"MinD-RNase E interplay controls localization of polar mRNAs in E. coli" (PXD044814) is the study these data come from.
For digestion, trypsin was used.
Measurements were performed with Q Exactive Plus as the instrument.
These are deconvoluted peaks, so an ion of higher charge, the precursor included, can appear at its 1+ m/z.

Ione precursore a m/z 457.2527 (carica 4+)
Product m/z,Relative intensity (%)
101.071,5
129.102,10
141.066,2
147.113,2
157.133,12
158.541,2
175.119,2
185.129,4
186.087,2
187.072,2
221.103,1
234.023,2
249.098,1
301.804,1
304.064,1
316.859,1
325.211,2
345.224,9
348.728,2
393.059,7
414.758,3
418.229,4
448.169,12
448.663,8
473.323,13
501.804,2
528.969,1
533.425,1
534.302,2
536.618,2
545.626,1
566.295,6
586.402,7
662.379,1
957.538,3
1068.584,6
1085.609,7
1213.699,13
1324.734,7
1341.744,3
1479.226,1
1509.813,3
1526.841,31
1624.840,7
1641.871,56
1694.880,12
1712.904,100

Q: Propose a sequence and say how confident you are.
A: IADGQQKQENQIKAVR 99%

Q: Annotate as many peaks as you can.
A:
mz,ion
101.07,imm Q
157.13,a(2)
175.12,y(1)
185.13,b(2)
186.09,GQ internal
187.07,AD internal
345.22,y(3)
414.76,y(7)^2
473.32,y(4)
534.30,y(9)-H2O^2
586.40,y(5)
662.38,y(11)-H2O^2
957.54,y(8)
1068.58,y(9)-NH3
1085.61,y(9)
1213.70,y(10)
1324.73,y(11)-NH3
1341.74,y(11)
1509.81,y(13)-NH3
1526.84,y(13)
1624.84,y(14)-NH3
1641.87,y(14)
1694.88,y(15)-H2O
1712.90,y(15)

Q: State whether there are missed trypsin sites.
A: Yes, 2: after K7 and K13.

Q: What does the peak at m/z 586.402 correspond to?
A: m/z 586.402 represents y(5), namely the last 5 residues (IKAVR), charge 1+.

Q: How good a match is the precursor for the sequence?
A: Referenced to the computed m/z of 457.2524, the error is +0.6 ppm.